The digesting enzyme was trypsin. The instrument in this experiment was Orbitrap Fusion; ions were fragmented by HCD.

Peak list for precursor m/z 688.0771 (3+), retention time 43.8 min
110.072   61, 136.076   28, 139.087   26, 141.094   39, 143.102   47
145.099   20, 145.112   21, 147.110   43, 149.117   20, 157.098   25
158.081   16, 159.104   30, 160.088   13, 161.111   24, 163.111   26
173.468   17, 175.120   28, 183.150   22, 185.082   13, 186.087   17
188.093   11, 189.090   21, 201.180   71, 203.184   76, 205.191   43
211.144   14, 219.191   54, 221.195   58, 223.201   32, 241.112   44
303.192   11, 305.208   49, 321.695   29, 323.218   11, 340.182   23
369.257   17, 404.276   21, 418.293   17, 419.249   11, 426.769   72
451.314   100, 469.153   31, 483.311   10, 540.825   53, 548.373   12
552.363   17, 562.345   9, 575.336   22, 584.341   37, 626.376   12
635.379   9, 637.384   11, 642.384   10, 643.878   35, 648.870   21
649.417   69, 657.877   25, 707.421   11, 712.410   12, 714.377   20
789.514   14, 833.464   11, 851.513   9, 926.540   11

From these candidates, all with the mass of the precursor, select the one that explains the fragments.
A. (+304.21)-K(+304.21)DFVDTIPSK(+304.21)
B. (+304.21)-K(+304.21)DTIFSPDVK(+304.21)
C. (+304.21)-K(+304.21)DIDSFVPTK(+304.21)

The peptide is (+304.21)-K(+304.21)DIDSFVPTK(+304.21) (C). The counts of b and y ions that match are 4 for A, 3 for B and 10 for C.

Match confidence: 0.99
Ions assigned: 451.314 y1, 552.363 y2, 649.417 y3, 369.257 b1(2+), 426.769 b2(2+), 483.311 b3(2+), 540.825 b4(2+), 584.341 b5(2+), 657.877 b6(2+), 707.421 b7(2+), 575.336 b5-H2O(2+), 648.870 b6-H2O(2+)